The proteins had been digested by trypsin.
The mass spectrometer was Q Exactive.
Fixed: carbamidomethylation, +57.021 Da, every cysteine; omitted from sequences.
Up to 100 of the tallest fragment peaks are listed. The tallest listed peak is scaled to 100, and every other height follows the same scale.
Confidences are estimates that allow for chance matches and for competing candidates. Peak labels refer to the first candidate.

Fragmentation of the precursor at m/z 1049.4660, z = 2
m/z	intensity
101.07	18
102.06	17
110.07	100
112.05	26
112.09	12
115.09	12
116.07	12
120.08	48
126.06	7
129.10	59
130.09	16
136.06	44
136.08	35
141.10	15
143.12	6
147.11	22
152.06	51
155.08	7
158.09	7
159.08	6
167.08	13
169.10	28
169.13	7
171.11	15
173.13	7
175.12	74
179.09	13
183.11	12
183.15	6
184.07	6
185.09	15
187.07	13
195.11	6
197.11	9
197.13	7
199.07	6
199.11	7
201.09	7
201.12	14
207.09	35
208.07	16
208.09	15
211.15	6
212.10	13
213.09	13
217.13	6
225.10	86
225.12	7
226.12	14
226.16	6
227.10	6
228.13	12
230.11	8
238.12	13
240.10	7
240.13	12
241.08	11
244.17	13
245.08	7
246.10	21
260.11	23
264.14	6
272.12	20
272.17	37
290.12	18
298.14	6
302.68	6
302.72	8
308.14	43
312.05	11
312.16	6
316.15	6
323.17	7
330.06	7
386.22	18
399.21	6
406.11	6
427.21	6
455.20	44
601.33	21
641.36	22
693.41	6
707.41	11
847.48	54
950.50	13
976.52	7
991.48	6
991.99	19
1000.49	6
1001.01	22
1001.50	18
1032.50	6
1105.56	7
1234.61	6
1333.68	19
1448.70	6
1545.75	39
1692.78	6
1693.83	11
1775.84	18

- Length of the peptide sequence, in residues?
  Peptide length = 18 residues.

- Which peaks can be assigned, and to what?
  175.12 [y1], 386.22 [y3], 693.41 [y6], 847.48 [y8], 976.52 [y9], 1105.56 [y10], 1234.61 [y11], 1333.68 [y12], 1448.70 [y13], 1545.75 [y14], 225.10 [b2], 406.11 [b3], 158.09 [y1-17], 1775.84 [y16-98], 207.09 [b2-18], 308.14 [b3-98], 455.20 [b4-98], 197.11 [a2], 1000.49 [prec-98^2+], 312.16 [internal PDV], 102.06 [imm. E], 110.07 [imm. H], 112.09 [imm. R-17], 120.08 [imm. F]

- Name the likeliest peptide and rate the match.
  * HST[+79.9663]FPDVEEEPGPPLPNR (fairly confident, 95%)

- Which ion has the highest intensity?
  Assignment for m/z 110.07: imm. H, i.e. the immonium ion of histidine.